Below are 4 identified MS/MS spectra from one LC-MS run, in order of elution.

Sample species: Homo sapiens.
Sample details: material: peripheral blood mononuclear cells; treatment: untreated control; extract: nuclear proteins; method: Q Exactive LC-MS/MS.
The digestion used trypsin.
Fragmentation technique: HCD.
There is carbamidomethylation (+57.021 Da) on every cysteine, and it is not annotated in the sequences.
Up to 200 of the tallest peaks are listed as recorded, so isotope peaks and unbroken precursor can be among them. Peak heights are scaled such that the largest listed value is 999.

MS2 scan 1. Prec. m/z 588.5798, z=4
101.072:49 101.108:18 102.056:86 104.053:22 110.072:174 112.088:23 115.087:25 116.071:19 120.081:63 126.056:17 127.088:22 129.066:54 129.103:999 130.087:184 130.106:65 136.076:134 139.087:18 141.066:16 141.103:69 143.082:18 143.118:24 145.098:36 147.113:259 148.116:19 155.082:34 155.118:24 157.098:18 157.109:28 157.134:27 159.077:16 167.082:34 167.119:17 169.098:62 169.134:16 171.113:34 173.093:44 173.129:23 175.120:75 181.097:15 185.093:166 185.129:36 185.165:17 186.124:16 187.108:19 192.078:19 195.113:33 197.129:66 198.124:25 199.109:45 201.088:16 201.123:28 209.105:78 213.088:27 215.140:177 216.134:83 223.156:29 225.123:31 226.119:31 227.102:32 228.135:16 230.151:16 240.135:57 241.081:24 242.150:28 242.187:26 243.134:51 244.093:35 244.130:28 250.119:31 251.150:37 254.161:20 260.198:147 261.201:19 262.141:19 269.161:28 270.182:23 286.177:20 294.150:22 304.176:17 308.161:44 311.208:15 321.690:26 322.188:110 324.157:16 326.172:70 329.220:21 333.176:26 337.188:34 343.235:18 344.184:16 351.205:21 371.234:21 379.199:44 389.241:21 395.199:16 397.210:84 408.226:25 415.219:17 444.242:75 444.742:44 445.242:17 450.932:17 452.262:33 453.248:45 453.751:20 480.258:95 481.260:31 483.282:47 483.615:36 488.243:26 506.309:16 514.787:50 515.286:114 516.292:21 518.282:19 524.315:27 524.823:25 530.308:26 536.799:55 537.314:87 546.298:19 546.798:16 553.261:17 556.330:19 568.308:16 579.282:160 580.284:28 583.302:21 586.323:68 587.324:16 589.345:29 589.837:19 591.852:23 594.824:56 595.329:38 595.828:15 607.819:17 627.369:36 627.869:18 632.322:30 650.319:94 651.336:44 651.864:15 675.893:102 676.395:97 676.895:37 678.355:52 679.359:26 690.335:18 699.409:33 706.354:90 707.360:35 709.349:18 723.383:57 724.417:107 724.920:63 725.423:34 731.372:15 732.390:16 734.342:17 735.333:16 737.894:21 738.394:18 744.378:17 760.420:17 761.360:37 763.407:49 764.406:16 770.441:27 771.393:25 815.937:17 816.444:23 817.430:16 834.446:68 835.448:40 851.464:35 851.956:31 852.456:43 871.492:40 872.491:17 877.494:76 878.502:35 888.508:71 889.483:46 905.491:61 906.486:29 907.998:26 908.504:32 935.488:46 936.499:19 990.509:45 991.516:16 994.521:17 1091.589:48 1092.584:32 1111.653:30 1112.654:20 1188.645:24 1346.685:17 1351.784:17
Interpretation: SKIAHLAGVKDQLTKENEELK (0.90)
Theoretical neutral mass: 2350.2856 Da | Source protein: Nucleoprotein TPR (TPR, P12270)
Peaks accounted for:
101.072	immonium Q
101.108	immonium K
102.056	immonium E
110.072	immonium H
129.103	y1-H2O
130.087	y1-NH3
130.106	y1-H2O isotope
147.113	y1
148.116	y1 isotope
198.124	b2-H2O
199.109	b2-NH3
216.134	b2
242.187	y2-H2O
260.198	y2
261.201	y2 isotope
269.161	b5 2+
311.208	b3-H2O
329.220	b3
371.234	y3-H2O
389.241	y3
518.282	y4
537.314	b5
607.819	y10-NH3 2+
632.322	y5
737.894	y12 2+
738.394	y12 2+ isotope
761.360	y6
815.937	y14 2+
816.444	y14 2+ isotope
851.464	y15 2+
907.998	y16 2+
908.504	b17-H2O 2+
990.509	y8
991.516	y8 isotope
1346.685	y11

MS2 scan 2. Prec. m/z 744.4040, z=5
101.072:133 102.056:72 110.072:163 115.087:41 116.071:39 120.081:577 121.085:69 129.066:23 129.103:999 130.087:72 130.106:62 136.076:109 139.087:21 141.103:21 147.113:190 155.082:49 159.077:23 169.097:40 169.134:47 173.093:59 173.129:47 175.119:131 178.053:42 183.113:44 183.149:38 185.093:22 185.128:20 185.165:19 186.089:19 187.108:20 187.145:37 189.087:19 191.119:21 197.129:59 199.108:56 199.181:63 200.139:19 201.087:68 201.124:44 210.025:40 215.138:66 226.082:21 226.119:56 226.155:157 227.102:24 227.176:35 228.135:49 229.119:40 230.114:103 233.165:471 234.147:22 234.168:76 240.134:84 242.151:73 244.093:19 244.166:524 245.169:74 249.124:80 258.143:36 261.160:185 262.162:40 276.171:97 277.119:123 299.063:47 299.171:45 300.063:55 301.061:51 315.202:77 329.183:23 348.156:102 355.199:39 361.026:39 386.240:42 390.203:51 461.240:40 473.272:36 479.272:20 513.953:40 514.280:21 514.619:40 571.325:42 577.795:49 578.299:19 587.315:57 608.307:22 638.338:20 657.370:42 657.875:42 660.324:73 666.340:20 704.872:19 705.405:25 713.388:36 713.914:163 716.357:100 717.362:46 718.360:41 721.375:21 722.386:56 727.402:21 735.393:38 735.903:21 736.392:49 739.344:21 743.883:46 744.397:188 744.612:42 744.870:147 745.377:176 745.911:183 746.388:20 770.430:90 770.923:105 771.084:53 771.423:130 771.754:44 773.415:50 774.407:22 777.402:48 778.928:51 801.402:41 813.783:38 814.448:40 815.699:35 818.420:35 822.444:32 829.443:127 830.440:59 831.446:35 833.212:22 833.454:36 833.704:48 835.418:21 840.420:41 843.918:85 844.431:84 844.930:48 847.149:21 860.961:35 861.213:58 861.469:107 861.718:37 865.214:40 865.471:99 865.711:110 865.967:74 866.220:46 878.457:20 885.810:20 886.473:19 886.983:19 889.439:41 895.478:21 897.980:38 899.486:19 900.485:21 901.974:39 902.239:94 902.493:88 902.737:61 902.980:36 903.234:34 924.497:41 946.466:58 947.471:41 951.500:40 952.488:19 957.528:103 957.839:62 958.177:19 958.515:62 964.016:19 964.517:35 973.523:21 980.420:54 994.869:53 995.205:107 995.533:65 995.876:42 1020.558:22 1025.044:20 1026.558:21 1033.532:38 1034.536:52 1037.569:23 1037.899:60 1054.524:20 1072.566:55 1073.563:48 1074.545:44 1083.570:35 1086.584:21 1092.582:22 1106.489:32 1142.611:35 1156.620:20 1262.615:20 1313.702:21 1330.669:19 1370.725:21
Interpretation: IFEAFKLTDDVKKEKEKEPEKLDKLENSAAPK (0.99)
Theoretical neutral mass: 3716.9877 Da | Source protein: Splicing factor 3B subunit 2 (SF3B2, Q13435)
Peaks accounted for:
102.056	immonium E
120.081	immonium F
121.085	immonium F isotope
129.103	y1-H2O
130.087	y1-NH3
130.106	y1-H2O isotope
147.113	y1
226.155	y2-H2O
228.135	y5-H2O 2+
230.114	int(SAA)
233.165	a2
234.168	a2 isotope
240.134	int(AAP)
244.166	y2
245.169	y2 isotope
261.160	b2
262.162	b2 isotope
315.202	y3
348.156	int(FEA)
355.199	int(KEP)
386.240	y4
390.203	b3
461.240	b4
473.272	y5
479.272	y9 2+
513.953	y14 3+
587.315	y6
608.307	b5
657.370	y12 2+
657.875	y12 2+ isotope
713.388	y13-NH3 2+
716.357	y7
717.362	y7 isotope
718.360	y7 2nd isotope
770.430	y14 2+
771.084	y20 3+
771.423	y20 3+ isotope
771.754	y20 3+ 2nd isotope
813.783	y21 3+
829.443	y8
830.440	y8 isotope
831.446	y8 2nd isotope
957.528	y9
994.869	y26 3+
995.205	y26 3+ isotope
995.533	y26 3+ 2nd isotope
995.876	y26 3+ 3rd isotope
1037.569	y27 3+
1037.899	y27 3+ isotope
1072.566	y10
1073.563	y10 isotope
1083.570	y19-NH3 2+
1086.584	y28 3+

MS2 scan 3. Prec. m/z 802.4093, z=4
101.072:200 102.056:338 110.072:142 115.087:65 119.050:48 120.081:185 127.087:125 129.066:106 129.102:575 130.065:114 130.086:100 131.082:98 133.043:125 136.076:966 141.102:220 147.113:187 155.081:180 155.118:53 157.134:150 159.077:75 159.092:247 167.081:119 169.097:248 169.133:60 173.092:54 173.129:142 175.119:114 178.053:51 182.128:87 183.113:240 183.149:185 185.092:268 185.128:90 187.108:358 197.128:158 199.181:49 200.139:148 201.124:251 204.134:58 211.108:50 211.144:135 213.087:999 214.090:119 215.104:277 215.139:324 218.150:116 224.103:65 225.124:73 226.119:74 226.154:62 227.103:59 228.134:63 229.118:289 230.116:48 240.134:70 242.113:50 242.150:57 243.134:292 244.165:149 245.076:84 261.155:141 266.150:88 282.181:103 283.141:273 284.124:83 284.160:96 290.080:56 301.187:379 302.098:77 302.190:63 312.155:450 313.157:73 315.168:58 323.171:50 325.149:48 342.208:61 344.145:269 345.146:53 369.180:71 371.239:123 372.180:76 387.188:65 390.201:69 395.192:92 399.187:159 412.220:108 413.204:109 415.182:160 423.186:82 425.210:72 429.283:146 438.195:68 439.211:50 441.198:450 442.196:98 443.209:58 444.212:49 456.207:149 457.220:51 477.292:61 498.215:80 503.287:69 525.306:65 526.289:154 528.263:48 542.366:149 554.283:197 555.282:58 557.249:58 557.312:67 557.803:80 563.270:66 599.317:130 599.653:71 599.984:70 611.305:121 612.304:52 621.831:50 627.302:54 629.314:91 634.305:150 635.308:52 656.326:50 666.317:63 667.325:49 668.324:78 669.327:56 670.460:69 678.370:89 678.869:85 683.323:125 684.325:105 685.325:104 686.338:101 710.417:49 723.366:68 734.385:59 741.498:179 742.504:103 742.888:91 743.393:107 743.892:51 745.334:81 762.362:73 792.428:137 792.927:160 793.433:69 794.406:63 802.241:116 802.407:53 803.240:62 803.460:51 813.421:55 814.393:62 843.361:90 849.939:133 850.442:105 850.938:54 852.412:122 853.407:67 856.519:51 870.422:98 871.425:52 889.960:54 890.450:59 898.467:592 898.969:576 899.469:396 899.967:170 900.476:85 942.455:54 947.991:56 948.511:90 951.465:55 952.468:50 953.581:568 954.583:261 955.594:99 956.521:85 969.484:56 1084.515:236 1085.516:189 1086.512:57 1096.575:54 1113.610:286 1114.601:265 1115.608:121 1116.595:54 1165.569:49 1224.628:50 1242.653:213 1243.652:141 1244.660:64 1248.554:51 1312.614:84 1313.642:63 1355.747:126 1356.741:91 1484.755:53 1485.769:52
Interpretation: LEGDLTGPSVDVEVPDVELECPDAKLKGPK (0.99)
Theoretical neutral mass: 3205.6064 Da | Source protein: Neuroblast differentiation-associated protein AHNAK (AHNAK, Q09666)
Peaks accounted for:
102.056	immonium E
129.102	y1-H2O
130.086	y1-NH3
133.043	immonium C(cam)
147.113	y1
215.139	a2
224.103	int(GPS-H2O)
225.124	b2-H2O
226.154	y2-H2O
242.113	int(GPS)
243.134	b2
244.165	y2
284.124	int(PDA)
284.160	y3-NH3
301.187	y3
302.098	int(EGD)
302.190	y3 isotope
312.155	int(VPD)
313.157	int(VPD) isotope
315.168	int(DAK)
344.145	int(DVE)
345.146	int(DVE) isotope
387.188	a4
399.187	int(PSVD)
412.220	int(PDAK)
415.182	b4
429.283	y4
441.198	int(EVPD)
477.292	y9 2+
525.306	int(PDAKL)
528.263	b5
542.366	y5
554.283	int(PDVEL)
555.282	int(PDVEL) isotope
557.312	y10 2+
599.317	y16 3+
599.653	y16 3+ isotope
599.984	y16 3+ 2nd isotope
611.305	b6-H2O
612.304	b6-H2O isotope
621.831	y11 2+
627.302	int(PSVDVE)
629.314	b6
668.324	b7-H2O
669.327	b7-H2O isotope
670.460	y6
678.370	y12 2+
678.869	y12 2+ isotope
683.323	int(PDVELE)
684.325	int(PDVELE) isotope
686.338	b7
734.385	y13-NH3 2+
741.498	y7
742.504	y7 isotope
742.888	y13 2+
743.393	y13 2+ isotope
743.892	y13 2+ 2nd isotope
792.428	y14 2+
792.927	y14 2+ isotope
793.433	y14 2+ 2nd isotope
802.407	precursor 4+
849.939	y15 2+
850.442	y15 2+ isotope
850.938	y15 2+ 2nd isotope
852.412	b9-H2O
856.519	y8
870.422	b9
871.425	b9 isotope
889.960	y16-NH3 2+
898.467	y16 2+
898.969	y16 2+ isotope
899.469	y16 2+ 2nd isotope
899.967	y16 2+ 3rd isotope
953.581	y9
954.583	y9 isotope
955.594	y9 2nd isotope
969.484	b10
1084.515	b11
1085.516	b11 isotope
1086.512	b11 2nd isotope
1096.575	y10-NH3
1113.610	y10
1165.569	b12-H2O
1242.653	y11
1243.652	y11 isotope
1244.660	y11 2nd isotope
1355.747	y12
1356.741	y12 isotope

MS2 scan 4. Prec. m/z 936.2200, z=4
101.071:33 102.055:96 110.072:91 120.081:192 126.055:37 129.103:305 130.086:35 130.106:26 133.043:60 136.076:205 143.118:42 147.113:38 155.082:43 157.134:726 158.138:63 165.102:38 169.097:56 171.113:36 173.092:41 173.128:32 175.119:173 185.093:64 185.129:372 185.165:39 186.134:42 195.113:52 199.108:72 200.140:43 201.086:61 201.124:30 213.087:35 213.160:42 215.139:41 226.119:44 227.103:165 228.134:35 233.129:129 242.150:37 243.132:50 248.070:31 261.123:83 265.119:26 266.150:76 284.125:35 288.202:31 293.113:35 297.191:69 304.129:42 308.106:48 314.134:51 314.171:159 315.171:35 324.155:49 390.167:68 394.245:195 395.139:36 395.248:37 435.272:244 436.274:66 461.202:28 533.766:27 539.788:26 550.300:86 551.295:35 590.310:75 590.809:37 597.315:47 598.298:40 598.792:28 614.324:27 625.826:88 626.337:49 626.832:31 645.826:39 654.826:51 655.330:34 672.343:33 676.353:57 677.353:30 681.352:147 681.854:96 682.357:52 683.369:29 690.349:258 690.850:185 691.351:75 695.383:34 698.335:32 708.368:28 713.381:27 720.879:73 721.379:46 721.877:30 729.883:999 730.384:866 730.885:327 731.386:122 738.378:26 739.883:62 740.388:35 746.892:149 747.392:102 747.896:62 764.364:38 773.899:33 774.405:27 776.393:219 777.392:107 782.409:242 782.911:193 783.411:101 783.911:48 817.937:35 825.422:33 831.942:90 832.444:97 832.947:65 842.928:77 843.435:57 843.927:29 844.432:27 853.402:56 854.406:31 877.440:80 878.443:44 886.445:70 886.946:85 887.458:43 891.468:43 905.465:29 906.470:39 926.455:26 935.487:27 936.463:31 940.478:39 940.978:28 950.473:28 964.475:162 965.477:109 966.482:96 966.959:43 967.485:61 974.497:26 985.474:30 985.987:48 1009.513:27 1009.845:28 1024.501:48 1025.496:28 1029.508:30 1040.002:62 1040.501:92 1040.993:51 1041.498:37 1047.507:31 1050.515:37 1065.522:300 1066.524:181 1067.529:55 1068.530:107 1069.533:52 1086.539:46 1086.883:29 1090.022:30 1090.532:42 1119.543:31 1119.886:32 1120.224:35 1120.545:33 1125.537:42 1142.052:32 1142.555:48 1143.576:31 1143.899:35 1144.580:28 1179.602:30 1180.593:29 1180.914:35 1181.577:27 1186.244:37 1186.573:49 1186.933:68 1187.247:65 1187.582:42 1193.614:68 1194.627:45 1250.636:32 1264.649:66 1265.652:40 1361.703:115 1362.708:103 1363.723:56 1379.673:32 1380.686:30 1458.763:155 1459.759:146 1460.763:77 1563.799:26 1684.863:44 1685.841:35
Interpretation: ALEATTEHIRQELAVFCSPEPPAKTSTPEDFIR picked at isotope +1 (0.90)
Theoretical neutral mass: 3739.8516 Da | Source protein: Talin-1 (TLN1, Q9Y490)
Peaks accounted for:
101.071	immonium Q
102.055	immonium E
110.072	immonium H
120.081	immonium F
133.043	immonium C(cam)
143.118	int(AV-CO)
155.082	int(AT-H2O)
157.134	a2
158.138	a2 isotope
169.097	int(PA)
171.113	int(AV)
173.092	int(AT)
175.119	y1
185.093	int(SP)
185.129	b2
186.134	b2 isotope
195.113	int(PP)
199.108	int(TP)
200.140	int(AK)
201.086	int(EA)
215.139	int(LE-CO)
227.103	int(PE)
243.132	int(LE)
248.070	int(CS)
266.150	int(PPA)
288.202	y2
297.191	int(PAK)
308.106	int(FC)
314.134	int(SPE)
314.171	b3
324.155	int(PEP)
394.245	int(PPAK)
395.139	int(FCS)
395.248	int(PPAK) isotope
435.272	y3
436.274	y3 isotope
550.300	y4
597.315	y10 2+
625.826	b11 2+
672.343	y12-H2O 2+
681.352	y12 2+
681.854	y12 2+ isotope
682.357	y12 2+ 2nd isotope
690.349	b12 2+
690.850	b12 2+ isotope
691.351	b12 2+ 2nd isotope
698.335	b7-H2O
720.879	y13-H2O 2+
721.379	y13-H2O 2+ isotope
721.877	y13-H2O 2+ 2nd isotope
729.883	y13 2+
730.384	y13 2+ isotope
730.885	y13 2+ 2nd isotope
731.386	y13 2+ 3rd isotope
738.378	b13-NH3 2+
746.892	b13 2+
747.392	b13 2+ isotope
747.896	b13 2+ 2nd isotope
773.899	b14-NH3 2+
774.405	b14-NH3 2+ isotope
776.393	y6
777.392	y6 isotope
782.409	b14 2+
782.911	b14 2+ isotope
783.411	b14 2+ 2nd isotope
783.911	b14 2+ 3rd isotope
831.942	b15 2+
832.444	b15 2+ isotope
832.947	b15 2+ 2nd isotope
842.928	y15 2+
843.435	y15 2+ isotope
853.402	b8
854.406	b8 isotope
877.440	y7
878.443	y7 isotope
886.445	y16 2+
886.946	y16 2+ isotope
905.465	b16 2+
926.455	b25 3+
964.475	y8
965.477	y8 isotope
966.482	y8 2nd isotope
967.485	y8 3rd isotope
1040.002	y18 2+
1040.501	y18 2+ isotope
1047.507	y9-H2O
1065.522	y9
1066.524	y9 isotope
1067.529	y9 2nd isotope
1068.530	b19-H2O 2+
1119.543	y29 3+
1119.886	y29 3+ isotope
1120.224	y29 3+ 2nd isotope
1142.052	b20 2+
1142.555	b20 2+ isotope
1181.577	y21 2+
1186.244	y31 3+
1186.573	y31 3+ isotope
1193.614	y10
1194.627	y10 isotope
1250.636	b11
1264.649	y11
1265.652	y11 isotope
1361.703	y12
1362.708	y12 isotope
1379.673	b12
1380.686	b12 isotope
1458.763	y13
1459.759	y13 isotope
1460.763	y13 2nd isotope
1563.799	b14
1684.863	y15